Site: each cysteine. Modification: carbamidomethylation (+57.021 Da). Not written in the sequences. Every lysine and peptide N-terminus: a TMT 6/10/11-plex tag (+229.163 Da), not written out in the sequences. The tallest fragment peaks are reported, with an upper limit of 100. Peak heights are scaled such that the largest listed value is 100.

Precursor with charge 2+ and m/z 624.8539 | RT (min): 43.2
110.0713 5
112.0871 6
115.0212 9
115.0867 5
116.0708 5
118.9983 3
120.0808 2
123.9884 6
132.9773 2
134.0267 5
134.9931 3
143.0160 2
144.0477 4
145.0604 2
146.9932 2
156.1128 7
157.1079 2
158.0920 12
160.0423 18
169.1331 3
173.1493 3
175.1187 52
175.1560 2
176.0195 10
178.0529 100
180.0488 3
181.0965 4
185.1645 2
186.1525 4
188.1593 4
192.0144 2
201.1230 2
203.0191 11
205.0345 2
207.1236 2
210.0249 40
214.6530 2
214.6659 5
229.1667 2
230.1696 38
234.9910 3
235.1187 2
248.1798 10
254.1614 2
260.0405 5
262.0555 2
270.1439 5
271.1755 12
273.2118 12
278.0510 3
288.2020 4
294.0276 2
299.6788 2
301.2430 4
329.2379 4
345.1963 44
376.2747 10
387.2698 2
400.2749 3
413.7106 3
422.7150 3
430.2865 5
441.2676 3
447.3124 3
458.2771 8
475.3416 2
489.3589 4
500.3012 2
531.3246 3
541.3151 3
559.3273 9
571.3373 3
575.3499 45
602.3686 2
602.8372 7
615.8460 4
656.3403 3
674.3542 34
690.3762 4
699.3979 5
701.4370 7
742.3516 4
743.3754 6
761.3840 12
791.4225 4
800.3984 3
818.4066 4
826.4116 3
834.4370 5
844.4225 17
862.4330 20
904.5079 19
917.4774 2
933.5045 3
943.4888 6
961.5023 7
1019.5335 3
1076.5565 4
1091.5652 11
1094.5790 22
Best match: DLTDSTVLR (0.99)
Precursor error: +0.7 ppm
Matched intensity: 46%
Backbone bonds with an ion: 8 of 8
Neutral mass: 1247.693 Da
Residues whose order the peaks leave open: none
Annotated peaks: 175.1187 [y1]; 288.2020 [y2]; 387.2698 [y3]; 575.3499 [y5]; 690.3762 [y6]; 791.4225 [y7]; 904.5079 [y8]; 345.1963 [b1]; 458.2771 [b2]; 559.3273 [b3]; 674.3542 [b4]; 761.3840 [b5]; 862.4330 [b6]; 961.5023 [b7]; 157.1079 [y1-H2O]; 158.0920 [y1-NH3]; 271.1755 [y2-NH3]; 541.3151 [b3-H2O]; 656.3403 [b4-H2O]; 743.3754 [b5-H2O]; 844.4225 [b6-H2O]; 943.4888 [b7-H2O]; 430.2865 [a2]; 834.4370 [a6]; 933.5045 [a7]; 615.8460 [precursor-H2O++]; 112.0871 [Imm-R-NH3]; 230.1696 [cleaved tag]

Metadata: Proteins were proteolysed with trypsin.